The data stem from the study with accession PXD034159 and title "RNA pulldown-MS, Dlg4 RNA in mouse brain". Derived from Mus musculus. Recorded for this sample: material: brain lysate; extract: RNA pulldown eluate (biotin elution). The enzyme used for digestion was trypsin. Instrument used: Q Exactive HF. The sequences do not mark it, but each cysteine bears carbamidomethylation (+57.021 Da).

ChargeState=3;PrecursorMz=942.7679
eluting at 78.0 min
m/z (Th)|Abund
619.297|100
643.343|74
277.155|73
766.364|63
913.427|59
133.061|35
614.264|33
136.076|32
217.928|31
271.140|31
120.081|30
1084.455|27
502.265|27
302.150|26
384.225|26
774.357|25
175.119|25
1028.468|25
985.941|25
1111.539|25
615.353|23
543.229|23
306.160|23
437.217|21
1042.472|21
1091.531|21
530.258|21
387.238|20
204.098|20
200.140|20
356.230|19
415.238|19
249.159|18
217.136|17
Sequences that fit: {"LYVGNIPFGITEEAM(+15.99)M(+15.99)DFFNAQMR": "90%"}
Modifications: oxidation on M15 and oxidation on M16; Molecular formula: C126H188N30O38S3; Precursor mass error: -1.6 ppm; Explained intensity: 60%; Cleavages seen: 7 of 23
Interpreted peaks: 120.08 -> imm. F, 136.08 -> imm. Y, 175.12 -> y1, 249.16 -> a2, 271.14 -> int(VGN), 277.16 -> b2, 302.15 -> int(PFG), 306.16 -> y2, 384.23 -> int(VGNI), 415.24 -> b4-H2O, 530.26 -> b5-NH3, 619.30 -> y5, 643.34 -> b6-NH3, 766.36 -> y6, 913.43 -> y7, 1028.47 -> y8